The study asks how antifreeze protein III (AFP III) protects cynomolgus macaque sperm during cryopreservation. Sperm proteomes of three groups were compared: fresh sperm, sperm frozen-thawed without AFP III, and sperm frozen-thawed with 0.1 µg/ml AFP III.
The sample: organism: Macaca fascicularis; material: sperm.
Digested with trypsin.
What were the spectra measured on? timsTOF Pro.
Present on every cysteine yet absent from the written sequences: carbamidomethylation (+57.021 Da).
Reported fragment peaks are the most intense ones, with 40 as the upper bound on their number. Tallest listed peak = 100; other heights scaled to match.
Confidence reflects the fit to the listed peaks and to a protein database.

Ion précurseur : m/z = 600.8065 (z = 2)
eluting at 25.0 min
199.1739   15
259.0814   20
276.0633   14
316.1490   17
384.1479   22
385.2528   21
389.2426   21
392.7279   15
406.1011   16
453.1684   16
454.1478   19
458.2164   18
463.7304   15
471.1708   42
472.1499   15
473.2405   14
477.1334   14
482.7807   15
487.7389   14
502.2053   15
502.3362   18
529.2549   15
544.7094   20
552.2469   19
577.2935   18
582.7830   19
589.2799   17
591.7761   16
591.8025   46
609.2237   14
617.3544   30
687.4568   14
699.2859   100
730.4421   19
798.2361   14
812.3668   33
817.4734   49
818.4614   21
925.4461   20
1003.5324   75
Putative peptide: QS[Dehydrated]GESIDIITR (85%)
Mods: dehydration on S2; Chemical formula: C50H85N15O19; Calculated mass: 1199.6146 Da; Error: -13.5 ppm; Explained intensity: 56%; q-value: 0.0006
Ion assignments:
199.1739   15 [none]
259.0814   20 [none]
276.0633   14 [none]
316.1490   17 [int(SID)]
384.1479   22 [b4]
385.2528   21 [none]
389.2426   21 [y3]
392.7279   15 [none]
406.1011   16 [none]
453.1684   16 [b5-H2O]
454.1478   19 [b5-NH3]
458.2164   18 [none]
463.7304   15 [none]
471.1708   42 [b5]
472.1499   15 [none]
473.2405   14 [none]
477.1334   14 [none]
482.7807   15 [none]
487.7389   14 [none]
502.2053   15 [none]
502.3362   18 [y4]
529.2549   15 [none]
544.7094   20 [none]
552.2469   19 [none]
577.2935   18 [none]
582.7830   19 [none]
589.2799   17 [none]
591.7761   16 [none]
591.8025   46 [p-H2O 2+]
609.2237   14 [none]
617.3544   30 [y5]
687.4568   14 [none]
699.2859   100 [b7]
730.4421   19 [y6]
798.2361   14 [none]
812.3668   33 [b8]
817.4734   49 [y7]
818.4614   21 [none]
925.4461   20 [b9]
1003.5324   75 [y9]